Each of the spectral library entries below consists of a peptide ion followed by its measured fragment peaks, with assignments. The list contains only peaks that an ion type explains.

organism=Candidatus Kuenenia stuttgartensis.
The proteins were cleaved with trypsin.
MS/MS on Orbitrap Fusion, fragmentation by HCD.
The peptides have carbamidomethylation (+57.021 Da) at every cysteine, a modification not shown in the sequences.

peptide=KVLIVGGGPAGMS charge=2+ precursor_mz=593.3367
[1080.6290, 6] = b12,[949.5878, 100] = b11,
[921.5934, 8] = a11,[892.5660, 19] = b10,
[732.3382, 12] = y9,[724.4755, 29] = b8,
[633.2696, 11] = y8,[615.2586, 7] = y8-H2O,
[553.4101, 17] = b5,[525.4146, 9] = a5,
[462.2039, 11] = y5,[454.3409, 16] = b4,
[426.3461, 10] = a4,[341.2565, 9] = b3,
[276.1028, 12] = y3-H2O,[237.0917, 12] = y2
Confidence in the match: very high

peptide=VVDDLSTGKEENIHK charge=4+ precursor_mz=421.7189
[1055.5520, 10] = y9,[954.5048, 24] = y8,
[769.3879, 48] = y6,[751.3771, 16] = y6-H2O,
[640.3446, 17] = y5,[628.3381, 9] = y11²⁺,
[571.7966, 32] = y10²⁺,[562.7913, 10] = y10-H2O²⁺,
[528.2803, 23] = y9²⁺,[519.2744, 8] = y9-H2O²⁺,
[511.3010, 10] = y4,[477.7563, 24] = y8²⁺,
[449.2451, 11] = y7²⁺,[429.1996, 19] = b4,
[344.1470, 13] = internal DDL,[330.1314, 22] = internal VDD,
[314.1727, 9] = b3,[284.1732, 48] = y2,
[266.1627, 27] = y2-H2O,[199.1453, 30] = b2,
[171.1502, 100] = a2,[147.1136, 44] = y1,
[130.0870, 27] = y1-NH3,[129.1030, 86] = y1-H2O
Confidence in the match: very high

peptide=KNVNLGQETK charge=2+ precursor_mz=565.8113
[1002.5259, 71] = y9,[985.4978, 11] = y9-NH3,
[888.4830, 53] = y8,[883.4669, 17] = b8,
[789.4139, 53] = y7,[754.4253, 10] = b7,
[675.3699, 29] = y6,[562.2858, 43] = y5,
[557.3011, 34] = p-NH3²⁺,[439.2318, 11] = b4-NH3,
[359.1942, 13] = y3-H2O,[342.2150, 11] = b3,
[248.1617, 40] = y2,[243.1461, 15] = b2,
[226.1198, 15] = b2-NH3,[147.1136, 24] = y1,
[130.0869, 28] = y1-NH3,[129.1030, 100] = y1-H2O
Confidence in the match: very high